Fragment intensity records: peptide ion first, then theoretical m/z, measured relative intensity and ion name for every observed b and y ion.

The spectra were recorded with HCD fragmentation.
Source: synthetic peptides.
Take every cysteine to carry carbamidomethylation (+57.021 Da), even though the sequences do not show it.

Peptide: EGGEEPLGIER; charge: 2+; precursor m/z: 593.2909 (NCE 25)
175.1190 = 400 y1+
187.0713 = 1899 b2+
244.0928 = 400 b3+
304.1616 = 1700 y2+
342.7056 = 1500 y6++
373.1354 = 700 b4+
407.2269 = 200 y7++
417.2456 = 400 y3+
474.2671 = 2500 y4+
502.1780 = 900 b5+
528.7697 = 200 y10++
587.3511 = 500 y5+
684.4039 = 9999 y6+
712.3148 = 200 b7+
813.4465 = 1899 y7+
882.4203 = 200 b9+
942.4891 = 300 y8+
999.5106 = 400 y9+
1056.5320 = 100 y10+

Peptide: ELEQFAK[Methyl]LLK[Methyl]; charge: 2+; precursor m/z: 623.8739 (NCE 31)
161.1284 = 7299 y1+
243.1339 = 4699 b2+
274.2125 = 2500 y2+
372.1765 = 1500 b3+
374.2600 = 600 y6++
387.2966 = 1899 y3+
430.7292 = 700 b7++
438.2893 = 5497 y7++
500.2351 = 600 b4+
502.8106 = 9999 y8++
529.4072 = 1999 y4+
559.3526 = 7797 y9++
600.4443 = 4699 y5+
647.3035 = 300 b5+
718.3406 = 700 b6+
747.5127 = 8100 y6+
860.4512 = 300 b7+
875.5713 = 6498 y7+
973.5353 = 3100 b8+
1004.6139 = 8900 y8+
1086.6194 = 4399 b9+

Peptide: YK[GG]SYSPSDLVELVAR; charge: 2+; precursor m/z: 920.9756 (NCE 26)
175.1190 = 400 y1+
246.1561 = 1100 y2+
345.2245 = 800 y3+
406.2085 = 5698 b2+
458.3085 = 700 y4+
493.2405 = 2800 b3+
587.3511 = 1000 y5+
656.3038 = 1899 b4+
686.4196 = 500 y6+
743.3359 = 3999 b5+
799.5036 = 800 y7+
839.4440 = 1800 y14++
840.3887 = 100 b6+
914.5306 = 300 y8+
927.4207 = 200 b7+
1001.5626 = 400 y9+
1042.4476 = 400 b8+
1098.6154 = 8598 y10+
1155.5317 = 300 b9+
1185.6473 = 5200 y11+
1254.6001 = 600 b10+
1348.7107 = 3100 y12+
1383.6427 = 300 b11+
1435.7427 = 9999 y13+
1496.7268 = 300 b12+
1595.7952 = 400 b13+

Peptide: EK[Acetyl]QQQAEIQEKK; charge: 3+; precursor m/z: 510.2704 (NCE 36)
147.1128 = 3798 y1+
266.6581 = 300 y4++
275.2078 = 7797 y2+
278.6399 = 3100 b4++
300.1554 = 3200 b2+
323.2001 = 1400 y5++
342.6692 = 1000 b5++
387.7214 = 400 y6++
404.2504 = 3701 y3+
423.2400 = 1500 y7++
428.2140 = 2400 b3+
487.2693 = 400 y8++
532.3090 = 6401 y4+
551.2986 = 300 y9++
556.2726 = 2099 b4+
615.3279 = 200 y10++
645.3930 = 9999 y5+
684.3311 = 900 b5+
700.3806 = 100 y11++
755.3682 = 600 b6+
774.4356 = 7997 y6+
845.4727 = 7900 y7+
973.5313 = 1500 y8+
1101.5898 = 100 y9+

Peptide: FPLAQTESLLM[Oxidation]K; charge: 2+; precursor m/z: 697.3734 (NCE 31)
147.1128 = 9101 y1+
245.1284 = 9799 b2+
294.1482 = 7499 y2+
358.2125 = 3701 b3+
407.2323 = 2900 y3+
429.2496 = 3701 b4+
520.3163 = 1100 y4+
557.3082 = 1200 b5+
607.3484 = 2500 y5+
623.8392 = 9799 y11++
736.3909 = 1500 y6+
837.4387 = 5497 y7+
965.4972 = 4899 y8+
1036.5343 = 9999 y9+
1149.6184 = 5497 y10+
1246.6711 = 1400 y11+

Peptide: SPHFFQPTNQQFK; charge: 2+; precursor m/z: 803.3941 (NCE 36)
147.1128 = 3100 y1+
185.0921 = 1500 b2+
294.1812 = 2900 y2+
322.1510 = 6298 b3+
422.2398 = 700 y3+
469.2194 = 1999 b4+
550.2984 = 700 y4+
616.2878 = 1400 b5+
664.3413 = 1400 y5+
744.3464 = 2300 b6+
765.3890 = 500 y6+
862.4418 = 9999 y7+
1137.5687 = 2199 y9+
1284.6372 = 800 y10+

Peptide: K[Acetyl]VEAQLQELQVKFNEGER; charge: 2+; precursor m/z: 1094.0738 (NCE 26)
175.1190 = 1200 y1+
270.1812 = 1600 b2+
361.1830 = 1600 y3+
399.2238 = 3100 b3+
470.2609 = 900 b4+
490.2256 = 1500 y4+
598.3195 = 3300 b5+
604.2686 = 3899 y5+
711.4036 = 1800 b6+
751.3369 = 6699 y6+
795.4177 = 1100 y13++
879.4319 = 7797 y7+
894.9656 = 3999 y15++
959.4869 = 9999 y16++
968.5048 = 1300 b8+
978.5003 = 5200 y8+
1106.5588 = 5800 y9+
1219.6429 = 5400 y10+
1308.7158 = 3798 b11+
1348.6855 = 5200 y11+
1476.7441 = 7597 y12+
1589.8282 = 1899 y13+
1717.8867 = 1100 y14+